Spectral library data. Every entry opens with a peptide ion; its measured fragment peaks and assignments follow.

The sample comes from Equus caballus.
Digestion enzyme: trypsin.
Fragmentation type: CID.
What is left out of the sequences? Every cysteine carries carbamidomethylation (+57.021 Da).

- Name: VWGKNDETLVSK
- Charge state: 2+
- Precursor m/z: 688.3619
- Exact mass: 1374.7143
Product m/z  Intensity  Annotation
72.079  478  V immonium
86.097  302  L/I immonium
122.850  479
127.085  459
129.100  445
132.078  197
186.122  287  int. GK
198.131  131
216.134  141  y2-H2O+
234.146  622  y2+
258.160  361  a2+
286.155  685  b2+
333.211  138  y3+
372.215  141
403.040  268
427.248  188
435.206  174
509.205  257
517.789  124
545.789  802  y10++
584.246  130
599.269  132
610.372  207
620.058  196
623.833  159
638.827  999  y11++
639.339  252
639.670  238
670.848  394
676.399  150  y6+
679.354  433  p-H2O++
701.353  156
797.304  191
812.416  199
832.373  166
857.427  408
861.435  150
905.459  219  y8+
995.459  144
1090.572  698  y10+
//
Confidence: 99%